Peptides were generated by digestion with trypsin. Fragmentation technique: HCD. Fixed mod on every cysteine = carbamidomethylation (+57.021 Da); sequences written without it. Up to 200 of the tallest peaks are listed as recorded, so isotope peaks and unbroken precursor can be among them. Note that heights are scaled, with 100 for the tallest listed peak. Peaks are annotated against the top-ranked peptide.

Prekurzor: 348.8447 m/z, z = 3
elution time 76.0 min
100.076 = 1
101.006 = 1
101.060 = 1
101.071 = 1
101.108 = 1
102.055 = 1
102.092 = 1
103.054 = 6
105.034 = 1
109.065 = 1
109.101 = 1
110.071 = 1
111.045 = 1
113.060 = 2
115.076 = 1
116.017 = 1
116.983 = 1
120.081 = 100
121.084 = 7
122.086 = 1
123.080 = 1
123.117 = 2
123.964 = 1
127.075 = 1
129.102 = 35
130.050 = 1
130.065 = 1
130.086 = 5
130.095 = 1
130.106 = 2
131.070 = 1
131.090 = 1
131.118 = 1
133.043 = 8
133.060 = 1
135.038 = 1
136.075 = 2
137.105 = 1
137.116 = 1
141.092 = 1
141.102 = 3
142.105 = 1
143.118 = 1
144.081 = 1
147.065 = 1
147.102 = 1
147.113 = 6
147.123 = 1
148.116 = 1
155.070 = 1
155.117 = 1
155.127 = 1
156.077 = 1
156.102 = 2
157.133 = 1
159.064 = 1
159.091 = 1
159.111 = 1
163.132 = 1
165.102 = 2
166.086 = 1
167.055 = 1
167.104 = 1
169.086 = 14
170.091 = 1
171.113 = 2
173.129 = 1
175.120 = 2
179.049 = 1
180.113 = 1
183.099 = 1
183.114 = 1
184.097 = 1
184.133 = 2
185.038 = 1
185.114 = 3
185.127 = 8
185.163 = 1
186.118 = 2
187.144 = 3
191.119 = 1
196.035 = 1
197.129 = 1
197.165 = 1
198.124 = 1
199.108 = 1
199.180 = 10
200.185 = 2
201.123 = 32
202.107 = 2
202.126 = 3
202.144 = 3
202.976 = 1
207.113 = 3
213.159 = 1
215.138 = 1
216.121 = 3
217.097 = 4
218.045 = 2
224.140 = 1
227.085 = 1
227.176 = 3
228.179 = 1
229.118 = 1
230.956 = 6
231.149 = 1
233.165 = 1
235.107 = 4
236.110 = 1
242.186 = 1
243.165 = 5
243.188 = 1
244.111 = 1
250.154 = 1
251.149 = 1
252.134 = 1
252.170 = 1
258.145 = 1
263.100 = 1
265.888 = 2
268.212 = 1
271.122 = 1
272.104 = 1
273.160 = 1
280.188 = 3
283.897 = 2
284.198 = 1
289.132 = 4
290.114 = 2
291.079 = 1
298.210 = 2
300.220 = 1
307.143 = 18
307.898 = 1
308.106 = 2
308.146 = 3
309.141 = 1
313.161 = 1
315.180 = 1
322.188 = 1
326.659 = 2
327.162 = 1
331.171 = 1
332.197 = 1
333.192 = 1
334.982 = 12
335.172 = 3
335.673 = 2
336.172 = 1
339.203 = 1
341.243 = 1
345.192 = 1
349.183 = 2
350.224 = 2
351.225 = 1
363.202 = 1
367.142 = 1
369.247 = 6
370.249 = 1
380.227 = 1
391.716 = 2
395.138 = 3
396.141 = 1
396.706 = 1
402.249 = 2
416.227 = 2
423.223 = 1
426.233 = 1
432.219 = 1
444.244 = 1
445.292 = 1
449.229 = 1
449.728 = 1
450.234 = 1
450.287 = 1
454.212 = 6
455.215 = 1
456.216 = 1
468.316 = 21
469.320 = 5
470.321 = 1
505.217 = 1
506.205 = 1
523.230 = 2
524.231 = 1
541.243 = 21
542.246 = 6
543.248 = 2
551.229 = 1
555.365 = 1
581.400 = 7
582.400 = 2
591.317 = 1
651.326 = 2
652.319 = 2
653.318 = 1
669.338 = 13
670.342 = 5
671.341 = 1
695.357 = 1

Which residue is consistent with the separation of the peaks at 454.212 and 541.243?
Spacing 87.031 -> serine (S), residue mass 87.032.

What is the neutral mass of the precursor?
Mass (neutral) 1043.512 Da, computed as (m/z − 1.00728) × 3.

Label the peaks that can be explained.
mz,ion
101.108,Imm-K
120.081,Imm-F
121.084,Imm-F isotope
122.086,Imm-F 2nd isotope
129.102,y1-H2O+
130.086,y1-NH3+
133.043,Imm-C(cam)
147.113,y1+
148.116,y1+ isotope
201.123,internal DI-CO
202.126,internal DI-CO isotope
229.118,internal DI
235.107,a2+
236.110,a2+ isotope
242.186,internal IK
243.188,internal IK isotope
263.100,b2+
271.122,y4++
289.132,y2-H2O+
290.114,y2-NH3+
307.143,y2+
308.106,internal FC
308.146,y2+ isotope
326.659,y5-NH3++
327.162,y5-NH3++ isotope
335.172,y5++
335.673,y5++ isotope
336.172,y5++ 2nd isotope
345.192,internal KSF-H2O
363.202,internal KSF
391.716,y6++
395.138,internal SFC
396.141,internal SFC isotope
444.244,internal DIKS
449.229,y7++
449.728,y7++ isotope
450.234,y7++ 2nd isotope
454.212,y3+
455.215,y3+ isotope
456.216,y3+ 2nd isotope
523.230,y4-H2O+
524.231,y4-H2O+ isotope
541.243,y4+
542.246,y4+ isotope
543.248,y4+ 2nd isotope
591.317,b5+
651.326,y5-H2O+
669.338,y5+
670.342,y5+ isotope
671.341,y5+ 2nd isotope

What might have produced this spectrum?
FDIKSFCK
Posterior probability: 99%
Close rivals: -

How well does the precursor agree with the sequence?
Referenced to the computed m/z of 348.8443, the error is +1.2 ppm.